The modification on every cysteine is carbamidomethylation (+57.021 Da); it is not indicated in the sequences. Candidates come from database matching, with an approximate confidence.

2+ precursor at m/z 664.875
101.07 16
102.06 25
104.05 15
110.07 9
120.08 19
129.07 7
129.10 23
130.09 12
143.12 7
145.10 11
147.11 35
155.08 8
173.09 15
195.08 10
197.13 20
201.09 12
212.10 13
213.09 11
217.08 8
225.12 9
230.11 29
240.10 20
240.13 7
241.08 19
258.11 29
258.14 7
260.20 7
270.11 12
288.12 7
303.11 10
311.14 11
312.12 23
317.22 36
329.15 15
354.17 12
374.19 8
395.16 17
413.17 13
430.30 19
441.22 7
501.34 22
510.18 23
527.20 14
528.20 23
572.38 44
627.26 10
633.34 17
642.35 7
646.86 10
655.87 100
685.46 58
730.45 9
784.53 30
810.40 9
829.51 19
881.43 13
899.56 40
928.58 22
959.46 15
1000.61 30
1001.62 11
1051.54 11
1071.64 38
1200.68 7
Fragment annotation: 147.11 y(1) | 260.20 y(2) | 317.22 y(3) | 430.30 y(4) | 501.34 y(5) | 572.38 y(6) | 685.46 y(7) | 784.53 y(8) | 899.56 y(9) | 1000.61 y(10) | 1071.64 y(11) | 1200.68 y(12) | 258.11 b(2) | 329.15 b(3) | 129.10 y(1)-H2O | 130.09 y(1)-NH3 | 240.10 b(2)-H2O | 241.08 b(2)-NH3 | 311.14 b(3)-H2O | 312.12 b(3)-NH3 | 413.17 b(4)-NH3 | 528.20 b(5)-NH3 | 627.26 b(6)-NH3 | 810.40 b(8)-H2O | 881.43 b(9)-H2O | 1051.54 b(11)-H2O | 101.07 a(1) | 230.11 a(2) | 655.87 p-H2O++ | 145.10 int AT-CO | 155.08 int AT-H2O | 173.09 int AT | 201.09 int EA | 217.08 int TD | 270.11 int ATD-H2O | 288.12 int ATD | 102.06 imm E | 1001.62 y(10) 13C
Candidate peptides:
1) QEATDVLAAIGIK, 99%
PTMs: none
Elemental formula: C58H101N15O20
Calculated monoisotopic mass: 1327.7347 Da
Matched intensity: 72%
Bond coverage: 12 of 12
Protein match: Type II toxin-antitoxin system RelB/DinJ family antitoxin (GPY51_09405, A0A6L9JMS9)
Species: Photorhabdus laumondii
Observed mass: 1327.735 Da

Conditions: The sample under study is from Photorhabdus laumondii. Protein digestion was performed with trypsin. Acquisition instrument: Q Exactive.